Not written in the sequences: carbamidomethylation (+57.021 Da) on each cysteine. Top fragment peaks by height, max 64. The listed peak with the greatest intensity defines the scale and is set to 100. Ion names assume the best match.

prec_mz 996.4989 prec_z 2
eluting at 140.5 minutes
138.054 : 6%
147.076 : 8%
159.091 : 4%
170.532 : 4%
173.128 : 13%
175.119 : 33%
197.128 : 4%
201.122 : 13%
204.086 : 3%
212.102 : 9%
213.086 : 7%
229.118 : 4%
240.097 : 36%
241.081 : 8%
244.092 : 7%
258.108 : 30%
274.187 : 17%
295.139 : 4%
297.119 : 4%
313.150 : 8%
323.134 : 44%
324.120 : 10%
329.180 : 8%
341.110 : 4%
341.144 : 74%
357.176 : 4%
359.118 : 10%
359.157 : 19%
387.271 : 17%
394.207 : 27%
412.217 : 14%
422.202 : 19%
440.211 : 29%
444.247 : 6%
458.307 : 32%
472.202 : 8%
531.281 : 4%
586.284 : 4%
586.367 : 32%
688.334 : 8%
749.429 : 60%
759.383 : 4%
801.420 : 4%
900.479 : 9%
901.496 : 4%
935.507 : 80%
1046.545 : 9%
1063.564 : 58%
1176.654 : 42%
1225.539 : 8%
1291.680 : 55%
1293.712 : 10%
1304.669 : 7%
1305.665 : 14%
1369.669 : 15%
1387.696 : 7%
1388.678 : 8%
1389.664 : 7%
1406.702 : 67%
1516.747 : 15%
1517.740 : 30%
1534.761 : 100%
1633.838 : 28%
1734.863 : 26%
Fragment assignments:
* 175.119 = y1
* 274.187 = y2
* 387.271 = y3
* 458.307 = y4
* 586.367 = y5
* 749.429 = y6
* 935.507 = y7
* 1063.564 = y8
* 1176.654 = y9
* 1291.680 = y10
* 1406.702 = y11
* 1534.761 = y12
* 1633.838 = y13
* 1734.863 = y14
* 258.108 = b2
* 359.157 = b3
* 586.284 = b5
* 1046.545 = y8-NH3
* 1388.678 = y11-H2O
* 1389.664 = y11-NH3
* 1516.747 = y12-H2O
* 1517.740 = y12-NH3
* 240.097 = b2-H2O
* 241.081 = b2-NH3
* 341.144 = b3-H2O
* 440.211 = b4-H2O
* 1225.539 = b10-H2O
* 173.128 = int(TV-CO)
* 201.122 = int(TV)
* 229.118 = int(DL)
* 244.092 = int(QD)
* 329.180 = int(QTV)
* 357.176 = int(DLQ)
* 359.118 = int(QDD)
* 472.202 = int(QDDL)
* 159.091 = imm W
Best hit: EQTVQDDLQWYQALVR
Match confidence: 0.99
Also possible: none in contention
Monoisotopic mass: 1990.9749 Da
Precursor error: +4.2 ppm
Matched intensity: 79%
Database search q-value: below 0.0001
From protein: Metabotropic glycine receptor (Gpr158, Q8C419)
Position in protein: 147-162
Organism: Mus musculus

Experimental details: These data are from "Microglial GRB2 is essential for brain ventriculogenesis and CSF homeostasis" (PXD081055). Source species: Mus musculus. Sample details: material: whole brain; genotype: microglia-specific Grb2 knockout (Cx3cr1-Cre Grb2 fl/fl); health: hydrocephalus. Protease used: trypsin. Spectra from Q Exactive Plus, fragmentation method HCD.